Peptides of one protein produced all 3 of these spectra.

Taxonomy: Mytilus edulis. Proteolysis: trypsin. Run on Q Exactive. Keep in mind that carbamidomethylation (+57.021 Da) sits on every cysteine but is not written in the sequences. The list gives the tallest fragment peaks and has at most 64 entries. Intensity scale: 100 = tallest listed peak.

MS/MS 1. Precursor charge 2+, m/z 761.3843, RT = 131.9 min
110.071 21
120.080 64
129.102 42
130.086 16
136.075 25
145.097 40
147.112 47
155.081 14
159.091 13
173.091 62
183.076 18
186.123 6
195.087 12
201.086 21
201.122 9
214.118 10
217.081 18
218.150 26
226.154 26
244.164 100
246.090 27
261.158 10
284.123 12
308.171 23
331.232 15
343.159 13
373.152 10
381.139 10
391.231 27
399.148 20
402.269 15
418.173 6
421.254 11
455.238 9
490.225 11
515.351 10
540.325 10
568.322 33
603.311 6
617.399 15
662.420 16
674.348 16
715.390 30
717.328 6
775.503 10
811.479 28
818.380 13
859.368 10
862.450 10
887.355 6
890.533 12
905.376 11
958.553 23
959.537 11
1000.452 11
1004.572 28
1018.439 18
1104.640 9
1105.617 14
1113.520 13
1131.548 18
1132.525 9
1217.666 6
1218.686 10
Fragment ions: 147.112 = y1; 244.164 = y2; 391.231 = y3; 617.399 = y5; 811.479 = y7; 958.553 = y8; 1105.617 = y9; 201.086 = b2; 905.376 = b8; 1131.548 = b10; 129.102 = y1-H2O; 130.086 = y1-NH3; 226.154 = y2-H2O; 183.076 = b2-H2O; 284.123 = b3-H2O; 399.148 = b4-H2O; 887.355 = b8-H2O; 1000.452 = b9-H2O; 1113.520 = b10-H2O; 173.091 = a2; 195.087 = GH internal; 217.081 = TD internal; 261.158 = LF internal; 308.171 = GHL internal; 421.254 = GHLL internal; 455.238 = FGHL internal; 110.071 = imm. H; 120.080 = imm. F
Likeliest peptide: EATDFFGHLLFPK [0.90]
Likely co-fragmented peptide: TAMNVNDIFLAIAK [z=2] - 218.150 = y2; 331.232 = y3; 402.269 = y4; 418.173 = b4; 515.351 = y5; 662.420 = y6; 775.503 = y7; 890.533 = y8; 1004.572 = y9

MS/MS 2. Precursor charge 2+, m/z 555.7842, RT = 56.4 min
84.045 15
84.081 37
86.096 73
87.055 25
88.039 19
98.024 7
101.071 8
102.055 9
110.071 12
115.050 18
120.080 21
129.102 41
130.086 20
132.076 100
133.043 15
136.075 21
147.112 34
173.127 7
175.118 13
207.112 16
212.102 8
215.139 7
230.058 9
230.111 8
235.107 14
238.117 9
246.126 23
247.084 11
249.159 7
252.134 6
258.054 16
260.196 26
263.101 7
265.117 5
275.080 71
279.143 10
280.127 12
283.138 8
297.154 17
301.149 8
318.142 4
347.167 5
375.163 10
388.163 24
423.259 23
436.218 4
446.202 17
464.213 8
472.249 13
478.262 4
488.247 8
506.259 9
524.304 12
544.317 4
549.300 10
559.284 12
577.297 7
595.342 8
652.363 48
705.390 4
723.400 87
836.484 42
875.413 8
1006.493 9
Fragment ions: 147.112 = y1; 260.196 = y2; 423.259 = y3; 524.304 = y4; 595.342 = y5; 652.363 = y6; 723.400 = y7; 836.484 = y8; 275.080 = b2; 388.163 = b3; 129.102 = y1-H2O; 130.086 = y1-NH3; 705.390 = y7-H2O; 258.054 = b2-NH3; 87.055 = a1; 247.084 = a2; 212.102 = GAT-H2O internal; 230.111 = GAT internal; 265.117 = TY internal; 301.149 = AGAT internal; 84.081 = imm. K-NH3; 86.096 = imm. L/I; 133.043 = imm. C(cam); 136.075 = imm. Y
Likeliest peptide: NCLAGATYLK [0.99]

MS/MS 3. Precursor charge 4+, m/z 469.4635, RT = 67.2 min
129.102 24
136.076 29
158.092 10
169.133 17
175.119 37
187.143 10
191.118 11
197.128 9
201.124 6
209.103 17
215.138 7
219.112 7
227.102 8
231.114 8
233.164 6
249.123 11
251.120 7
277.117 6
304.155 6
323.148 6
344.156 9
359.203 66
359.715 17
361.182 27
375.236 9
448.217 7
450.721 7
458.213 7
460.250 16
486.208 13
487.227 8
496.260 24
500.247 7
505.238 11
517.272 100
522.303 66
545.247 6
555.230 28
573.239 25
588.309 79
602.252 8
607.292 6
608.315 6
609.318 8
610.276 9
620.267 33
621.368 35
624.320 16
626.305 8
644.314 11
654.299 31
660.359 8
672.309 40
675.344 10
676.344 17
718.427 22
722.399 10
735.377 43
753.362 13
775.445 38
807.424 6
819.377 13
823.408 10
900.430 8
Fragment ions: 175.119 = y1; 359.203 = y3; 496.260 = y4; 624.320 = y5; 753.362 = y6; 900.430 = y7; 450.721 = y7 2+; 505.238 = b5; 620.267 = b6; 158.092 = y1-NH3; 607.292 = y5-NH3; 487.227 = b5-H2O; 602.252 = b6-H2O; 448.217 = GKFD internal
Likeliest peptide: DGGKFDPEEFEQHPSR [0.99]

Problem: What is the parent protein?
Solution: AASS (MEDL_1587, A0A8S3PRE3).

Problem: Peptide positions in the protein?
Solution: DGGKFDPEEFEQHPSR (283-298), EATDFFGHLLFPK (419-431), NCLAGATYLK (672-681).

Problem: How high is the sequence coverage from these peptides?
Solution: They account for 39 of the protein's 939 residues (4%).